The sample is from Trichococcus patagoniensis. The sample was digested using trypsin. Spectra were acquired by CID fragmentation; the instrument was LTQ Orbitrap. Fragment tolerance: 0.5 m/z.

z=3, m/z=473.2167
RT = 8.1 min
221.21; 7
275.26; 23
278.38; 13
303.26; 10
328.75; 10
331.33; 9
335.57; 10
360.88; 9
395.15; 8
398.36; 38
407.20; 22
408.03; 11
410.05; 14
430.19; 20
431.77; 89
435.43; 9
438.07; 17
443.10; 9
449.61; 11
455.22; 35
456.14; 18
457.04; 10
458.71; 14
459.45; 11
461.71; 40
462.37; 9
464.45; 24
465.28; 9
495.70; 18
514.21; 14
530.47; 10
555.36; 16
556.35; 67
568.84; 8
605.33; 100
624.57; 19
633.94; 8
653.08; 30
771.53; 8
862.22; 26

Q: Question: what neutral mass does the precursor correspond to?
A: It is 1416.628 Da, since (m/z − 1.00728) × 3 gives that value.

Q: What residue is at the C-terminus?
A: K (lysine).

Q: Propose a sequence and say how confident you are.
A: {"IGRNDPC[Carbamidomethyl]PC[Carbamidomethyl]GSGK": "confident"}

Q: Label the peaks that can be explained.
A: 605.33 [y6] | 303.26 [y6^2+] | 862.22 [y8] | 431.77 [y8^2+] | 624.57 [y11^2+] | 653.08 [y12^2+] | 221.21 [b4^2+] | 556.35 [b5] | 407.20 [b7^2+] | 398.36 [b7-18^2+] | 555.36 [b10-18^2+]

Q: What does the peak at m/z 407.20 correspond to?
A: Ion b7^2+ is the peak at m/z 407.20: the first 7 residues (IGRNDPC), charge 2+.